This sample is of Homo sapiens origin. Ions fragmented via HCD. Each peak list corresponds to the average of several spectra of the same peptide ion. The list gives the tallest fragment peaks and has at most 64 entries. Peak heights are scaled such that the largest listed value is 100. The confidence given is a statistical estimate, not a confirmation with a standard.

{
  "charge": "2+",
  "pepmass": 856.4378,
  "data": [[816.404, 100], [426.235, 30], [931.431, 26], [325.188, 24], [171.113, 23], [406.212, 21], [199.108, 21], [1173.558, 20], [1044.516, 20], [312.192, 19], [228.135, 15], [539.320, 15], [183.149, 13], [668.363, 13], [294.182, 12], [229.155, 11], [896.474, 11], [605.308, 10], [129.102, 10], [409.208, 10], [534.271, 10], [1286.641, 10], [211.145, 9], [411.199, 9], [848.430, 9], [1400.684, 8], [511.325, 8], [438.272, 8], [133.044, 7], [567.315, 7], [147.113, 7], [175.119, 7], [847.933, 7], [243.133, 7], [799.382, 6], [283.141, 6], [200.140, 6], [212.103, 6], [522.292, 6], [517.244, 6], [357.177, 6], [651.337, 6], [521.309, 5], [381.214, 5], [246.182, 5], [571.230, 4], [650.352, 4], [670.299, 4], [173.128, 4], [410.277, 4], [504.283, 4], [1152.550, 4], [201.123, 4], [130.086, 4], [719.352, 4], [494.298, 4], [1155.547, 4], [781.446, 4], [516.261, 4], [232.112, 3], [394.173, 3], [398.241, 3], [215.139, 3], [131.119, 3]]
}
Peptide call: TPLNLEIDPNAQC[Carbamidomethyl]VK
Chance of being right: 99%
Formula: C73H122N20O25S
Cleavages seen: 13 of 14
Peak identities: y7 816.40, b4 426.24, y8 931.43, internal-PLN 325.19, a2 171.11, y3 406.21, b2 199.11, y10 1173.56, y9 1044.52, b3 312.19, internal-LN 228.14, b5 539.32, internal-PL-CO 183.15, b6 668.36, b3-H2O 294.18, y2-NH3 229.16, b8 896.47, y5 605.31, y1-H2O 129.10, b4-NH3 409.21, y4 534.27, y11 1286.64, internal-PL 211.15, internal-PNAQ 411.20, precursor-NH3++ 13C 848.43, y12 1400.68, a5 511.33, internal-PLNL 438.27, C(cam) immonium 133.04, internal-PLNLE 567.32, y1 147.11, precursor-NH3++ 847.93, internal-LE 243.13, y7-NH3 799.38, internal-PNA 283.14, internal-LN-CO 200.14, internal-PN 212.10, b5-NH3 522.29, y4-NH3 517.24, internal-NLE 357.18, b6-NH3 651.34, b5-H2O 521.31, y2 246.18, internal-PNAQC[Carbamidomethyl] 571.23, b6-H2O 650.35, internal-PNAQC[Carbamidomethyl]V 670.30, y1-NH3 130.09, y6 719.35, y10-H2O 1155.55, b7 781.45, y4-H2O 516.26, a4 398.24, internal-LE-CO 215.14